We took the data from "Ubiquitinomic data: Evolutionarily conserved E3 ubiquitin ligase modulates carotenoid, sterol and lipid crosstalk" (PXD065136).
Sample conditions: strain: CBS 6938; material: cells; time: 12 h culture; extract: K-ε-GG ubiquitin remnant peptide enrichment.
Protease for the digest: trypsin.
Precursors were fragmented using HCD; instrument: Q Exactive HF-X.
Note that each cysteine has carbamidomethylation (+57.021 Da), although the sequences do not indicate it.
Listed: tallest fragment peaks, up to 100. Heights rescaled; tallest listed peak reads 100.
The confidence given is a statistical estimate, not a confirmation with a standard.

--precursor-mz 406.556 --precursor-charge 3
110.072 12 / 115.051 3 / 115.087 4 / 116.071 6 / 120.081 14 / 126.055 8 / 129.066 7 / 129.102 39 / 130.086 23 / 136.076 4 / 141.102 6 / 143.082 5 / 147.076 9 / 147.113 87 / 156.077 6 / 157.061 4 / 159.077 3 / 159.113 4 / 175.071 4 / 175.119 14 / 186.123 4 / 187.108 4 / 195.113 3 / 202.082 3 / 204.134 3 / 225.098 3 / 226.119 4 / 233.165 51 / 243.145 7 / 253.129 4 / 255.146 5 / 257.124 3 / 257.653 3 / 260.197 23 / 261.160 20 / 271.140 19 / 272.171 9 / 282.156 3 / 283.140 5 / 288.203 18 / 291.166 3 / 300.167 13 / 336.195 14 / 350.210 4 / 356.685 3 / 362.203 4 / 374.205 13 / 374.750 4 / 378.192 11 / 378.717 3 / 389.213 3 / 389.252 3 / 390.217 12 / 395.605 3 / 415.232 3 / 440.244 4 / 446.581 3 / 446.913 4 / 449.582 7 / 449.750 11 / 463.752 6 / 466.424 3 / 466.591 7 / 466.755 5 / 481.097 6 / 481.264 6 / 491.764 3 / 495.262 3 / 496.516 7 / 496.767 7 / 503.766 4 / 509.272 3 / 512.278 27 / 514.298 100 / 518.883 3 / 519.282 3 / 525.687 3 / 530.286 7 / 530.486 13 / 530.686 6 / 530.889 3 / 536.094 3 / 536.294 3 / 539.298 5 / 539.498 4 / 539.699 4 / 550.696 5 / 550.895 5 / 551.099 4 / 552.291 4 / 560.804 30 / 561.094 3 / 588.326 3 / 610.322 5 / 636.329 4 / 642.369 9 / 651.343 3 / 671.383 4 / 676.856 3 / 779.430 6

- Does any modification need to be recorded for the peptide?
  No.

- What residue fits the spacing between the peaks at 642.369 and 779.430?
  The distance between the peaks is 137.061, which fits the residue mass of histidine (H), 137.059.

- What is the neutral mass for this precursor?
  It comes to 1216.646 Da, via (m/z − 1.00728) × 3.

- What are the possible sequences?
  PPPFHQNKPR
Estimated probability: 99%

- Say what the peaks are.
  175.119 → y1
272.171 → y2
642.369 → y5
779.430 → y6
390.217 → y6 2+
463.752 → y7 2+
512.278 → y8 2+
560.804 → y9 2+
374.205 → y9 3+
195.113 → b2
255.146 → y2-NH3
503.766 → y8-NH3 2+
552.291 → y9-NH3 2+
110.072 → H immonium
120.081 → F immonium